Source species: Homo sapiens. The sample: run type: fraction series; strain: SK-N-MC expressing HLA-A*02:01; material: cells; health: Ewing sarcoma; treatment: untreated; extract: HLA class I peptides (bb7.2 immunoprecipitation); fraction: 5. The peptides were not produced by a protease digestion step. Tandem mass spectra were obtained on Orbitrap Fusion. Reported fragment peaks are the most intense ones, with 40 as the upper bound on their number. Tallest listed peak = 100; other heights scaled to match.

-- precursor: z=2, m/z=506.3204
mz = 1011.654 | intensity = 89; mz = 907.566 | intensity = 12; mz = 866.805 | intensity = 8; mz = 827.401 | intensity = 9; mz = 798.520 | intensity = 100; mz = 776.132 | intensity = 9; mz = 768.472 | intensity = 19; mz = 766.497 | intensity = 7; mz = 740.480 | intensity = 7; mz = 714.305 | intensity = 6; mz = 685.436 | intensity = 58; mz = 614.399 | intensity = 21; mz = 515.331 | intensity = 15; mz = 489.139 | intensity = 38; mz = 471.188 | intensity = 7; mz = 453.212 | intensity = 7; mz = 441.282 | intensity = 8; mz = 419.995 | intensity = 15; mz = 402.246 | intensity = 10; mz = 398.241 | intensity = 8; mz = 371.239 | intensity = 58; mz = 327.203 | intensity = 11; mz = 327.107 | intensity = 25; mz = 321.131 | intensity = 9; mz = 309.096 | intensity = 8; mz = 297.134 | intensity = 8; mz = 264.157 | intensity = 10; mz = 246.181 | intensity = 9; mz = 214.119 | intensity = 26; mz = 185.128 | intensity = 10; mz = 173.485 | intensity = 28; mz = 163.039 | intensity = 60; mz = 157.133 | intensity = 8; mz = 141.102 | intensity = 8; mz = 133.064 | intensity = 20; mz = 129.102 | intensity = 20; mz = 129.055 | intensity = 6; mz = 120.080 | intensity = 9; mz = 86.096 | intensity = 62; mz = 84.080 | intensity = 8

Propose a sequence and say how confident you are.
NVLAVIRNI
Confidence in the match: confident, 99%

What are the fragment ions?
[(798.520, "y7"), (86.096, "imm(L/I)"), (685.436, "y6"), (214.119, "b2"), (614.399, "y5"), (515.331, "y4"), (327.203, "b3"), (402.246, "y3"), (398.241, "b4"), (766.497, "b7")]

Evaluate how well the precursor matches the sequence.
Calc. m/z 506.3191, error +2.6 ppm.

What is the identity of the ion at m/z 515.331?
The annotation at m/z 515.331 is y4, which stands for the last 4 residues (IRNI), charge 1+.

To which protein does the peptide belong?
Cochlin (COCH, O43405), residues 429 to 437.

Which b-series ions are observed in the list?
b2, b3, b4 and b7.